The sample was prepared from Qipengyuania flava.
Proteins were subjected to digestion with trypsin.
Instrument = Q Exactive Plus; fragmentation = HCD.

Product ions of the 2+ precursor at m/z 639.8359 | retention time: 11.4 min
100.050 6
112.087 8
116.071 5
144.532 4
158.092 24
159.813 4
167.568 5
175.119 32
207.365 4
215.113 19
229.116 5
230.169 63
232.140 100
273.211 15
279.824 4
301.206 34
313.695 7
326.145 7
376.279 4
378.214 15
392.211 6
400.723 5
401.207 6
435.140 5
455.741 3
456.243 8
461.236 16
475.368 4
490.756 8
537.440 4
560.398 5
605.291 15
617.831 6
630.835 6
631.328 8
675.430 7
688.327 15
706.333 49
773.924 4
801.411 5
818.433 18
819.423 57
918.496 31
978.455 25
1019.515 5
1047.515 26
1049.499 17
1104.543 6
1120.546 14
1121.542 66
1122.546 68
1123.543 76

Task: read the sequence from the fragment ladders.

The 2+ precursor at m/z 639.8359 corresponds to a neutral mass of 1277.657 Da.

y fragments, read from the C-terminus, starting with one water and one proton (19.018):
y1 175.119: +156.101 = R
y2 232.140: +57.021 = G
y 818.433: +586.293 = residues left unassigned
y 978.455: +160.022 = C(+57.02)
Subtract the last y ion from the whole peptide (MH+): 300.21 = A with the terminal +229.16

b series, read from the N-terminus, beginning at a proton (1.007):
b1 301.206: +300.199 = A with the terminal +229.16
b2 461.236: +160.030 = C(+57.02)
b4 605.291: +144.055 = possibly G + S (order not shown)
b5 706.333: +101.042 = T
b6 819.423: +113.090 = L/I
b7 918.496: +99.073 = V
b9 1104.543: +186.047 = possibly A + D, or E + G (order not shown)
Delta mass, final b ion to full peptide (MH+ minus water): 156.11 = R

Joining the ladders at b 918.496 and y 232.140: 129.04 = E

Result: [TMT6plex]-AC[Carbamidomethyl][144.055]TLVEGR, incomplete where a mass is shown. Any L could be I.

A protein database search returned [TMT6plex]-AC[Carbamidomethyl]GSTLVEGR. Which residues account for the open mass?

144.055: GS, 144.053 by calculation
Its calculated mass is 1277.660 Da, and the precursor gives 1277.657.

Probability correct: 0.99
Marked peaks: 175.12 y1 | 232.14 y2 | 818.43 y8 | 978.46 y9 | 301.21 b1 | 461.24 b2 | 605.29 b4 | 706.33 b5 | 819.42 b6 | 918.50 b7 | 1047.52 b8 | 1104.54 b9 | 158.09 y1-NH3 | 215.11 y2-NH3 | 400.72 y8-H2O^2 | 401.21 y8-NH3^2 | 688.33 b5-H2O | 801.41 b6-H2O | 273.21 a1 | 630.84 parent-H2O^2 | 631.33 parent-NH3^2 | 229.12 internal-VE | 112.09 imm(R-NH3) | 230.17 tag ion